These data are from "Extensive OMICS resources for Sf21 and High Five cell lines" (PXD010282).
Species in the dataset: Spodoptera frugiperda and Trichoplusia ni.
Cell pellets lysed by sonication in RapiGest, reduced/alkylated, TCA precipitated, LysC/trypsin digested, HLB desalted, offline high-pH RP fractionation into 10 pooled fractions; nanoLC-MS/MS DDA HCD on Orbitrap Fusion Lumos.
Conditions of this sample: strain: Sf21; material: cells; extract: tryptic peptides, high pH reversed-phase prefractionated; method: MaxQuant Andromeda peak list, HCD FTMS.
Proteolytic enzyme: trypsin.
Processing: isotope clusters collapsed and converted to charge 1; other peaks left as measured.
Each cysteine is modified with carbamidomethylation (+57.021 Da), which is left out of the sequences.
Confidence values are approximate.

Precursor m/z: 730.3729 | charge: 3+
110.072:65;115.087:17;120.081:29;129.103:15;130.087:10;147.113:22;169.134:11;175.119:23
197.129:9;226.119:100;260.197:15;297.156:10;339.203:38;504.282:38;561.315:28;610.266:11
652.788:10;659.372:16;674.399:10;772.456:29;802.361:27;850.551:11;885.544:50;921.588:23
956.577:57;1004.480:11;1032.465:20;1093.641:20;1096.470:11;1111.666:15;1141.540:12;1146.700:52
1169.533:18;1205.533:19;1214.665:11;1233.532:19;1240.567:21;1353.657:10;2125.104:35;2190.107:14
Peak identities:
m/z 175.119: y(1)
m/z 659.372: y(5)
m/z 772.456: y(6)
m/z 885.544: y(7)
m/z 956.577: y(8)
m/z 1093.641: y(9)
m/z 1096.470: b(9)
m/z 1233.532: b(10)
m/z 652.788: b(11)^2+
m/z 1169.533: b(10)-64
m/z 1240.567: b(11)-64
m/z 1353.657: b(12)-64
m/z 1205.533: a(10)
m/z 110.072: imm. H
m/z 120.081: imm. F
Shortlist:
1) RNESVTDM(ox)FHAILLEIER, 90%
Mass error: +1.0 ppm | Share of listed intensity explained: 41% | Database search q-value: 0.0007 | Protein's organism: Spodoptera frugiperda | Observed mass: 2188.097 Da | Order not fixed by the main ion series: R1-F9, L14-E17